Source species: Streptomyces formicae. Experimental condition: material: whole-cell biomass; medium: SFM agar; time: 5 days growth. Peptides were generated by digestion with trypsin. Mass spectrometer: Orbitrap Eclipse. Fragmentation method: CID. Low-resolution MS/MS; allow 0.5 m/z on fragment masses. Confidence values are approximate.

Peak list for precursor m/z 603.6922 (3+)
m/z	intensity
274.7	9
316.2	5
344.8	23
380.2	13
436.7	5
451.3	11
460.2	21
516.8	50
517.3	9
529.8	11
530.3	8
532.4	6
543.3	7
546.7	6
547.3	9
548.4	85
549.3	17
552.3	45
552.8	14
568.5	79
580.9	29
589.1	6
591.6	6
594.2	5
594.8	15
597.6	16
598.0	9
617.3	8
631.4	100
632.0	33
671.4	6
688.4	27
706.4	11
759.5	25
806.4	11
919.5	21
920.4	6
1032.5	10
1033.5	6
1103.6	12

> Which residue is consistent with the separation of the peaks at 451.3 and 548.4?
Here the gap is 97.1, a match for proline (P) with its residue mass of 97.1.

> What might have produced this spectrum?
(+304.21)-DGITDLIAGTPK(+304.21)
Estimated probability: 99%
Not ruled out: none

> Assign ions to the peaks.
ion	m/z
y2++	274.7
y6-H2O++	436.7
y1	451.3
b6++	460.2
b7++	516.8
y2-H2O	530.3
b8-H2O++	543.3
y2	548.4
y2 M+1	549.3
b8++	552.3
b9++	580.9
precursor-H2O+++	598.0
b10++	631.4
y4-H2O	688.4
y4	706.4
y5-H2O	759.5
b5	806.4
b6	919.5
b6 M+1	920.4
b7	1032.5
b7 M+1	1033.5
b8	1103.6

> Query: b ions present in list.
b5, b6, b7, b8, b9 and b10.